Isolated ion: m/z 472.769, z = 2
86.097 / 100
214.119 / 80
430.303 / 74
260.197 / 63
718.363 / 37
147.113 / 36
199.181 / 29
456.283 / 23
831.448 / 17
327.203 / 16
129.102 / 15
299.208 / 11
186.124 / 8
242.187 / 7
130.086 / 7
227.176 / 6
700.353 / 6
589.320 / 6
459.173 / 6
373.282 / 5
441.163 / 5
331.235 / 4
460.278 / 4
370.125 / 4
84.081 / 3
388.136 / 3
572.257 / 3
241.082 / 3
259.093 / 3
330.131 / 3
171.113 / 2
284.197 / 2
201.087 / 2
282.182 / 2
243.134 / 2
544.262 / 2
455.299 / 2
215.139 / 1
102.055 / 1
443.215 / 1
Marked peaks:
86.097: immonium L/I
260.197: y2
147.113: y1
831.448: y7
129.102: y1-H2O
242.187: y2-H2O
130.086: y1-NH3
459.173: internal-N[+0.9840]VED
373.282: y3
84.081: immonium K-NH3
572.257: b5
544.262: a5
102.055: immonium E
Rank 1: LN[+0.9840]VEDLLK - 0.99
PTMs: deamidation on N2
Bond coverage: 4 of 7

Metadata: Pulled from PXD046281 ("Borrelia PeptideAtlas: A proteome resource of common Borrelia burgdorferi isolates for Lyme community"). The analysed material came from Borreliella burgdorferi. Sample details: run type: fraction series; strain: B31-5A4; extract: total proteome, high pH reversed-phase fractionation; fraction: fraction 6.